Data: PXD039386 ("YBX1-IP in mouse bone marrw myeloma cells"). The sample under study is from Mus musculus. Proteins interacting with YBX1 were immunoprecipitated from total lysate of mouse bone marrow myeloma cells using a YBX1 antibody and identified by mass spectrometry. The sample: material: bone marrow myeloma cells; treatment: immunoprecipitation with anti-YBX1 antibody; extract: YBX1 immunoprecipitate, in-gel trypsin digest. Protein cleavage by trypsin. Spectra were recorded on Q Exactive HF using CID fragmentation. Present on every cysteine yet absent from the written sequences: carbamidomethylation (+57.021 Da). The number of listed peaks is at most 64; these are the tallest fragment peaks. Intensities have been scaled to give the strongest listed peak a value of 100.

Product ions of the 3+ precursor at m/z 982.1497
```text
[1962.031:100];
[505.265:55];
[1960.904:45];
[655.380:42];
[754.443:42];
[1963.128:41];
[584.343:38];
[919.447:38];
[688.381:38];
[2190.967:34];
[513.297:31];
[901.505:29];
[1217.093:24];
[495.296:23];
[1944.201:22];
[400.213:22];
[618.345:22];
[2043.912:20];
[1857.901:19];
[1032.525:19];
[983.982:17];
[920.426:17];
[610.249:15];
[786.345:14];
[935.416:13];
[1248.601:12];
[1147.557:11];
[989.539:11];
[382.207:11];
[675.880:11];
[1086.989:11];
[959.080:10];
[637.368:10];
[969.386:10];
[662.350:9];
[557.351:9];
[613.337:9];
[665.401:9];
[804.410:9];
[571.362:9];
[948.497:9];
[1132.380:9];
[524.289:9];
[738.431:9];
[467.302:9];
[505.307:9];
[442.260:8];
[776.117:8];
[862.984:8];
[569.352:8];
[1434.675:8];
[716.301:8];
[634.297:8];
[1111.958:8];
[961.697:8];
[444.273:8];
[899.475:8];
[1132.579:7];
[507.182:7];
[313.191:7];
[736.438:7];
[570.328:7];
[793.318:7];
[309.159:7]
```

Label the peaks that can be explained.
b3 313.191, b4-H2O 382.207, b4 400.213, b5-H2O 495.296, y5 505.265, b5 513.297, b6 584.343, y6 618.345, b7-H2O 637.368, b7 655.380, b8-H2O 736.438, b8 754.443, y8 804.410, b9 901.505, y9 919.447, y18^2 935.416, y10 1032.525, y21-H2O^2 1086.989, y11 1147.557, y12 1248.601, y14 1434.675, y20 2043.912, y21 2190.967

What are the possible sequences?
- ALQSLAAVFSSSGYQGETDLN[+0.9840]DAITEAGK, 99%

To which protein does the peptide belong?
Sorting nexin-9 (Snx9, Q91VH2), residues 441 to 469.

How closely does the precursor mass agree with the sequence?
The theoretical value, m/z 982.1401, yields a relative error of +9.8 ppm.

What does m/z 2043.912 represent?
m/z 2043.912 is due to y20, that is, the last 20 residues (SSSGYQGETDLNDAITEAGK), charge 1+.